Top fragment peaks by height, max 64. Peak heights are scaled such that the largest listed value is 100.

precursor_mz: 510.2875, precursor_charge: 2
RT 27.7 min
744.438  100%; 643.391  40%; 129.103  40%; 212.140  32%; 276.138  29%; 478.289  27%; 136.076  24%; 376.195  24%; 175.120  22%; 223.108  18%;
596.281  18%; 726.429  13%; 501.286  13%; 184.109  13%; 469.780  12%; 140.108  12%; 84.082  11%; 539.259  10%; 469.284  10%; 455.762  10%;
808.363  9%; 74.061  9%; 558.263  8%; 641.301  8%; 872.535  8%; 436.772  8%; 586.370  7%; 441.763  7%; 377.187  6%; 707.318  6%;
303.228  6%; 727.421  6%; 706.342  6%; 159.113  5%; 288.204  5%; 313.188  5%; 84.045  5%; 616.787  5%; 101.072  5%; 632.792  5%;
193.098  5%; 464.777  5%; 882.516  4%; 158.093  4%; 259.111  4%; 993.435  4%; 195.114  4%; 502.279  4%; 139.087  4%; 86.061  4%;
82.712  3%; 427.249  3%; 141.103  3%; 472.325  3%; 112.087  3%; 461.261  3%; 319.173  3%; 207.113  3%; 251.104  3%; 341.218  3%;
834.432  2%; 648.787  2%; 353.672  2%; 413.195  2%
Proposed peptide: M[+15.9949]KTGNK[+56.0262]IR
Confidence: 0.90
PTMs: oxidation on M1 and propionylation on K6
Precursor error: +1.1 ppm
Explained intensity: 51%
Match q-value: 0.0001
Neutral mass: 1018.560 Da
Stretches of unproven order: none
Fragment matches: 175.120 -> y1 +R; 288.204 -> y2 +I; 472.325 -> y3 +K[+56.0262]; 586.370 -> y4 +N; 643.391 -> y5 +G; 744.438 -> y6 +T; 872.535 -> y7 +K; 436.772 -> y7^2+; 276.138 -> b2 +M[+15.9949]K; 377.187 -> b3 +T; 158.093 -> y1-17; 726.429 -> y6-18; 212.140 -> b2-64; 259.111 -> b2-17; 313.188 -> b3-64; 478.289 -> prec-64^2+; 501.286 -> prec-18^2+; 74.061 -> T immonium; 84.082 -> K-17 immonium; 112.087 -> R-17 immonium

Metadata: Species of origin: Homo sapiens. The study asks how pediatric glioma histone H3.3 mutations (K27M, G34R, G34V) affect histone modifications alongside aberrant DNA repair. U2OS cells expressing SNAP-tagged wild-type or mutant H3.3 were extracted, and histone bands were profiled for post-translational modifications by label-free LC-MS/MS, with solvent blanks included. Recorded for this sample: strain: U2OS; material: cells (histone gel bands from total extract). The digestion used trypsin. Instrument: Q Exactive HF (fragmentation by HCD).